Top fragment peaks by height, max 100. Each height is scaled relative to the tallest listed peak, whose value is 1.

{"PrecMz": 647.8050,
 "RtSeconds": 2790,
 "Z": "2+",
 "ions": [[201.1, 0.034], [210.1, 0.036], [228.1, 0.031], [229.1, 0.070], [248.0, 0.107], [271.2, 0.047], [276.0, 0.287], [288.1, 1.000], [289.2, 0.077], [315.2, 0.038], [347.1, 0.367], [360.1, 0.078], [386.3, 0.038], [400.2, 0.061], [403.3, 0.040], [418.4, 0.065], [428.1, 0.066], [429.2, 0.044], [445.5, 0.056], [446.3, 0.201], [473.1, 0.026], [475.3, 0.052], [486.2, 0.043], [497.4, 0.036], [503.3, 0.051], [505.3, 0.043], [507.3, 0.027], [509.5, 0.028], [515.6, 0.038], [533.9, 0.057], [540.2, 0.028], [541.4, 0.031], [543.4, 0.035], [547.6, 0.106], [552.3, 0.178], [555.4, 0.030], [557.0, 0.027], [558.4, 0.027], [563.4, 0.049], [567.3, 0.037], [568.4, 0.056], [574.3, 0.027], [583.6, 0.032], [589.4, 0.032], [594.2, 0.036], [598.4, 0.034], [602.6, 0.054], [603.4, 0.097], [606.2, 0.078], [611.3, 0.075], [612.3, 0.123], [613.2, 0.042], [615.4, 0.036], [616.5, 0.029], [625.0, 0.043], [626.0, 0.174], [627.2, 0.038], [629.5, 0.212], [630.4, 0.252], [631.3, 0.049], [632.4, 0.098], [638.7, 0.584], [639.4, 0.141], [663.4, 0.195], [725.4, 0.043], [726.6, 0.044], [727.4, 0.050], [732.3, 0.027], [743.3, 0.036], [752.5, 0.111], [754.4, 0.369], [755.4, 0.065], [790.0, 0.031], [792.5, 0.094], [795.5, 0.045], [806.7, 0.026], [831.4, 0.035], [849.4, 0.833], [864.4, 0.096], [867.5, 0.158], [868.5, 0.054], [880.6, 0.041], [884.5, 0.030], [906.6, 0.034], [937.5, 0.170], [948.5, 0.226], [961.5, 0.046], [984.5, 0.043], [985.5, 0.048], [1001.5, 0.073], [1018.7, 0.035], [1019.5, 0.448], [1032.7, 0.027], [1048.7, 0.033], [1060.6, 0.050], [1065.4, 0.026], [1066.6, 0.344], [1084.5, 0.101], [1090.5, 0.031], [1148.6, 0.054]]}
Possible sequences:
1. (cam)-FAAVGEGTNDTR, tentative
Neutral mass: 1293.595 Da
Matched peaks: 248.0 = a2, 276.0 = b2 or y2, 347.1 = b3, 446.3 = b4, 475.3 = a5, 503.3 = b5, 505.3 = y4, 606.2 = y5, 632.4 = b6, 638.7 = prec-H2O^2, 663.4 = y6, 792.5 = y7, 831.4 = y8-H2O, 849.4 = y8, 948.5 = y9, 1019.5 = y10, 1090.5 = y11

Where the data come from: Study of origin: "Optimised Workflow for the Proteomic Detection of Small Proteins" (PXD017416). The sample comes from Bacillus subtilis subsp. subtilis str. 168. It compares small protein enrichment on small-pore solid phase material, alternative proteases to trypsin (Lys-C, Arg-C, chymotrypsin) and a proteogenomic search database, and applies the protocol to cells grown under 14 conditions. Conditions of this sample: strain: 168 trp+; material: cells; extract: trypsin digest; method: LTQ Orbitrap Elite, CID. The protease here was trypsin. The data were collected using CID fragmentation. MS2 resolution: low (0.5 m/z tolerance).